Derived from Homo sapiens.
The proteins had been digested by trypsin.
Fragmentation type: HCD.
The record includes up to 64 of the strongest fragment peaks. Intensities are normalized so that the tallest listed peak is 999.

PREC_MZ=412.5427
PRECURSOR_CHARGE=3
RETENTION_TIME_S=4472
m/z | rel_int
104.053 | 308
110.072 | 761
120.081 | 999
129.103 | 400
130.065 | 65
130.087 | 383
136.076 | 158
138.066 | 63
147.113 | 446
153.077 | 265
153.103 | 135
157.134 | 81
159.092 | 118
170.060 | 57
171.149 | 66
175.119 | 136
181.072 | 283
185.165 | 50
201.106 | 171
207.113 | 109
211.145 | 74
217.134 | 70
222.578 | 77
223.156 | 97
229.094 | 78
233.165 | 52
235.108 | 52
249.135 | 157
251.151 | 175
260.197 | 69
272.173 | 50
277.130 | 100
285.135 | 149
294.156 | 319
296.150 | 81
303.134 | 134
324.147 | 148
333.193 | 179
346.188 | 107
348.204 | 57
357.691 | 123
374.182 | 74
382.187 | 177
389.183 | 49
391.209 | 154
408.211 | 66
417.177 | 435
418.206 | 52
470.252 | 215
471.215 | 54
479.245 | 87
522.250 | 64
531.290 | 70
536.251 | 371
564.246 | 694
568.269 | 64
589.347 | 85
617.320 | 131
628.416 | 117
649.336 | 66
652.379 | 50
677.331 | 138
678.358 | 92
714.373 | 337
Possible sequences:
1) [Carbamyl]-HLPMPFHWK [99%]
Modified residues: carbamylation on the N-terminus
Molecular formula: C60H82N16O11S
Error: -0.6 ppm
Intensity explained: 60%
Bond coverage: 8 of 8
Source protein: Signal transducer and activator of transcription 6 (STAT6, P42226)
Protein positions: 116-124
Observed mass: 1234.606 Da
Residues whose order the peaks leave open: none
Ions assigned:
| m/z | ion |
|---|---|
| 104.053 | Imm-M |
| 110.072 | Imm-H |
| 120.081 | Imm-F |
| 129.103 | y1-H2O |
| 130.087 | y1-NH3 |
| 147.113 | y1 |
| 153.077 | a1 |
| 159.092 | Imm-W |
| 181.072 | b1 |
| 211.145 | int LP |
| 285.135 | int FH |
| 294.156 | b2 |
| 296.150 | int HW-CO |
| 324.147 | int HW |
| 333.193 | y2 |
| 357.691 | y5++ |
| 382.187 | int PFH |
| 391.209 | b3 |
| 470.252 | y3 |
| 471.215 | int FHW |
| 522.250 | b4 |
| 536.251 | b8-H2O++ |
| 568.269 | int PFHW |
| 617.320 | y4 |
| 714.373 | y5 |